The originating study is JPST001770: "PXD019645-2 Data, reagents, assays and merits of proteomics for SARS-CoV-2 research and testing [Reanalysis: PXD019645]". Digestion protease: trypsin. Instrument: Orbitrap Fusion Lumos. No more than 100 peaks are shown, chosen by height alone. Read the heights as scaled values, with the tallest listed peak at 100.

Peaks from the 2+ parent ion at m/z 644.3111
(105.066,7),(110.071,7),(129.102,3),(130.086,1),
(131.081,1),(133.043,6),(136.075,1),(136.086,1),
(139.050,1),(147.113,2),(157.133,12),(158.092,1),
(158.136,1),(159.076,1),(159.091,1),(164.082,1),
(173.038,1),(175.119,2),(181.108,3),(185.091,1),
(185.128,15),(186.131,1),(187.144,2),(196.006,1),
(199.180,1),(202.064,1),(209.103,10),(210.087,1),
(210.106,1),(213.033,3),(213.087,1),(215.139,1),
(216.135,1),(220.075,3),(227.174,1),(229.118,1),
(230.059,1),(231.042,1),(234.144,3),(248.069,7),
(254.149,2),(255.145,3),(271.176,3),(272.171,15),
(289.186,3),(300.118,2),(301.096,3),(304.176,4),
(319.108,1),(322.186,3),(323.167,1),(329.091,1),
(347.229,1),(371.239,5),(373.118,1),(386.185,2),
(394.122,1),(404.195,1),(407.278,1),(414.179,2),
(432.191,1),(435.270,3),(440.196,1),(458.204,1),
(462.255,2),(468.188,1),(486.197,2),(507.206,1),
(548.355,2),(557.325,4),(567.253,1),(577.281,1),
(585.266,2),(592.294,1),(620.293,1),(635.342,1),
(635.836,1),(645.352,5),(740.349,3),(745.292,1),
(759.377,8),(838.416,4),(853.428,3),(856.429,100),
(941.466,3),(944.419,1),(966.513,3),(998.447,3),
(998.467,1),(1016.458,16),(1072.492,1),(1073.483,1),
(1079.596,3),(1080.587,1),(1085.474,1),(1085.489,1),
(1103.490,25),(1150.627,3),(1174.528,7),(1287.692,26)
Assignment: LASC[+57.0215]PDSWVPR
Certainty: firm
Modifications: carbamidomethylation on C4; Calculated mass: 1286.6078 Da; Error: -0.1 ppm; Intensity explained: 61%; Bonds covered: 7 of 10; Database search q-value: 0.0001; Stretches of unproven order: S3-C4, D6-W8
Fragment annotation:
ion	m/z
y7	856.429
y9	1103.490
b2	185.128
y2	272.171
a2	157.133
y6	759.377
int(SC[+57.0215])	248.069
y10	1174.528
imm C(cam)	133.043
y3	371.239
y7-H2O	838.416
int(ASC[+57.0215]-H2O)	301.096
int(SC[+57.0215]-CO)	220.075
b9-H2O	998.447
y2-NH3	255.145
b4-H2O	414.179
y1	175.119
b3-H2O	254.149
int(PDSWV)	585.266
int(PDSW)	486.197
int(PDS)	300.118
int(PD)	213.087
a4	404.195
y9-H2O	1085.474
int(AS-CO)	131.081
int(SC[+57.0215]-H2O)	230.059
int(ASC[+57.0215])	319.108
int(C[+57.0215]PD)	373.118
int(AS)	159.076
b4	432.191
imm W	159.091
b2 M+1	186.131
a2 M+1	158.136
int(PD-CO)	185.091
y1-NH3	158.092